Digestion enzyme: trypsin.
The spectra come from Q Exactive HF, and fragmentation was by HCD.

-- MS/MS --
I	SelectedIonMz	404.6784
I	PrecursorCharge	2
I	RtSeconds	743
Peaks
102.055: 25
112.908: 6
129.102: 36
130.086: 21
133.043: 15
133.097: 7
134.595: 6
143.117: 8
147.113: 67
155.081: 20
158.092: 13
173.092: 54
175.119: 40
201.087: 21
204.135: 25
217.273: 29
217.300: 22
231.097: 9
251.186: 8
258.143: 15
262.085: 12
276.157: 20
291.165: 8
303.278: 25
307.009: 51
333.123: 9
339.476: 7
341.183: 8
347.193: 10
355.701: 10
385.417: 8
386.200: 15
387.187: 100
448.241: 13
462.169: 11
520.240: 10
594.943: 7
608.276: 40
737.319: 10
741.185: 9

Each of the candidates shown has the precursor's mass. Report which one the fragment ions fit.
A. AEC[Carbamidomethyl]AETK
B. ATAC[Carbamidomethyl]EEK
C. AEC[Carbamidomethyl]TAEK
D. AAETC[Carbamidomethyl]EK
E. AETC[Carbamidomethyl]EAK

The answer is C. Count the b and y ions that match: 5 for A, 4 for B, 8 for C, 3 for D and 6 for E.

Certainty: confident
Peak labels:
- 147.113: y1
- 173.092: a2
- 608.276: y5
- 129.102: y1-H2O
- 102.055: E immonium
- 130.086: y1-NH3
- 201.087: b2
- 276.157: y2
- 133.043: C(cam) immonium
- 258.143: y2-H2O
- 448.241: y4
- 462.169: b4
- 347.193: y3
- 737.319: y6
- 333.123: a3